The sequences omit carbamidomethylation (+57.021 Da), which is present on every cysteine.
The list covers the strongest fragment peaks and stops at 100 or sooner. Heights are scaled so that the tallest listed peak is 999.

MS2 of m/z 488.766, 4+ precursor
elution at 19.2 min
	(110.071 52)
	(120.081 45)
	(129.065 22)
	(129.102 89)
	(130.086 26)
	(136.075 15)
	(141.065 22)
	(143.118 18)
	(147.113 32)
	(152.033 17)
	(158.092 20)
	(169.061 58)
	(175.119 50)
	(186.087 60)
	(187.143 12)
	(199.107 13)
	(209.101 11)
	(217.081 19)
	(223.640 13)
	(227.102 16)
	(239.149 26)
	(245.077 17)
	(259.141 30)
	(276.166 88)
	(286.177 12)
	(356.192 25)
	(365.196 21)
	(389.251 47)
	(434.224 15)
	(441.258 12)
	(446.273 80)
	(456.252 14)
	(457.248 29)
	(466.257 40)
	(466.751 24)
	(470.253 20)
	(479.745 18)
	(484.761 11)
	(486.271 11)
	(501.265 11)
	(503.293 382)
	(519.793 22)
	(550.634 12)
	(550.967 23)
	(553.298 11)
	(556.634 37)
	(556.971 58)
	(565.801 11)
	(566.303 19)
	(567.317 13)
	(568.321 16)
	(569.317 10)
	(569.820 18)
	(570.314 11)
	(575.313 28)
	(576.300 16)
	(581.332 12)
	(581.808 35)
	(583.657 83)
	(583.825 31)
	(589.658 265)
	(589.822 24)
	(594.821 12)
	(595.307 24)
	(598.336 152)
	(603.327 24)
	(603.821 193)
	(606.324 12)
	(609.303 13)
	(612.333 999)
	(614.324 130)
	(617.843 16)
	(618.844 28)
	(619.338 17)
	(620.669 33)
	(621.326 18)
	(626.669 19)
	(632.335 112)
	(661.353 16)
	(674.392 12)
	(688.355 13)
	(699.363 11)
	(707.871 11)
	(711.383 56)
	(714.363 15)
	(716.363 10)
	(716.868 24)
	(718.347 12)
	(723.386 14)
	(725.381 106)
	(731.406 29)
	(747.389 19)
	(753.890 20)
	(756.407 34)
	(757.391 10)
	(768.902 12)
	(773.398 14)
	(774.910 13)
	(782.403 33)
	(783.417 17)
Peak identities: a2 = 158.092, b2-NH3 = 169.061, y1 = 175.119, b2 = 186.087, int. PE-CO = 199.107, y4++ = 223.640, int. PE = 227.102, y2-NH3 = 259.141, y2 = 276.166, y7-H2O++ = 356.192, y7++ = 365.196, y3 = 389.251, b4 = 441.258, y4 = 446.273, y5-NH3 = 486.271, y5 = 503.293, y16+++ = 556.634, y16+++ M+1 = 556.971, y11++ = 565.801, b11-NH3++ = 575.313, b11++ = 583.825, y17+++ = 589.658, b12-H2O++ = 603.327, b12-NH3++ = 603.821, y12-H2O++ = 606.324, b12++ = 612.333, y6-H2O = 614.324, y6 = 632.335, y14-NH3++ = 699.363, y14++ = 707.871, y7-H2O = 711.383, b14-NH3++ = 716.868, b7 = 723.386, b14++ = 725.381, y15-H2O++ = 747.389, b15++ = 753.890, y15++ = 756.407, b16-H2O++ = 773.398, b16++ = 782.403
Possible identities: {"GQVRPGQVRSTGPEGGLTR": "high, 99%"}
Modified residues: none; Explained intensity: 69%; Cleavages seen: 14 of 18; Neutral mass: 1951.035 Da; Order not shown by the fragments: G1-Q2, G6-Q7, R9-T11

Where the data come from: Tandem mass spectra were obtained by HCD. Source: synthetic peptides.